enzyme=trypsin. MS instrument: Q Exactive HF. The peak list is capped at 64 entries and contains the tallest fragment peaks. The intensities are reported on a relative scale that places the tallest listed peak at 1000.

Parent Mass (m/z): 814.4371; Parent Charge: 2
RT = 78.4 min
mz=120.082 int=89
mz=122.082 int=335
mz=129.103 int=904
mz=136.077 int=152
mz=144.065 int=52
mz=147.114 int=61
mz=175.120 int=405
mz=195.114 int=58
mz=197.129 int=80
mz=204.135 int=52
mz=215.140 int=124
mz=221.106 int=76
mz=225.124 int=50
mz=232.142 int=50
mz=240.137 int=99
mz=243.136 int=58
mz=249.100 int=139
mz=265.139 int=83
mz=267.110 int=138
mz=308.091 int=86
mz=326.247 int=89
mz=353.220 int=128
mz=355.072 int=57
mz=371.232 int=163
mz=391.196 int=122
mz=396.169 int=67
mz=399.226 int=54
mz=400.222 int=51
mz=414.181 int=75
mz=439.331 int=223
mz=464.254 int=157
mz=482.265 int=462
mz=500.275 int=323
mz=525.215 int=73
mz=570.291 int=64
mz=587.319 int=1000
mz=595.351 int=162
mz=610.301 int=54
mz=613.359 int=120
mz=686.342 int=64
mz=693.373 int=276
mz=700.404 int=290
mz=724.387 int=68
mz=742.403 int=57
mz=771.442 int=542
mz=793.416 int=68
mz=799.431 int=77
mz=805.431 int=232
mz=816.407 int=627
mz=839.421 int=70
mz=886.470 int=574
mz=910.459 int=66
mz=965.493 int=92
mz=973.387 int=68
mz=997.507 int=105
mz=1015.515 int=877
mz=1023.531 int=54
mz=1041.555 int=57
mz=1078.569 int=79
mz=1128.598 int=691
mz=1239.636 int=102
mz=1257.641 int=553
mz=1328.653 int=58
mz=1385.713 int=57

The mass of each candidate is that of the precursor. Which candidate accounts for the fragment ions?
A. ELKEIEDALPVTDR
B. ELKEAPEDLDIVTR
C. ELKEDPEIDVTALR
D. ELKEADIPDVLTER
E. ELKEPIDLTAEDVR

Answer A: ELKEIEDALPVTDR. Counting the matched b and y ions gives 16 for A, 8 for B, 8 for C, 10 for D and 9 for E.

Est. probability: 0.99
Assignments:
mz,ion
587.319,y5
1015.515,y9
1128.598,y10
886.470,y8
1257.641,y11
771.442,y7
482.265,b4-H2O
175.120,y1
500.275,b4
700.404,y6
693.373,y12 2+
805.431,parent-H2O 2+
371.232,b3
595.351,b5-H2O
353.220,b3-H2O
215.140,a2
391.196,y3
613.359,b5
997.507,y9-H2O
1239.636,y11-H2O
197.129,int(PV)
839.421,b7-H2O
724.387,b6-H2O
910.459,b8-H2O
570.291,y5-NH3
243.136,b2
742.403,b6
1041.555,b9
225.124,b2-H2O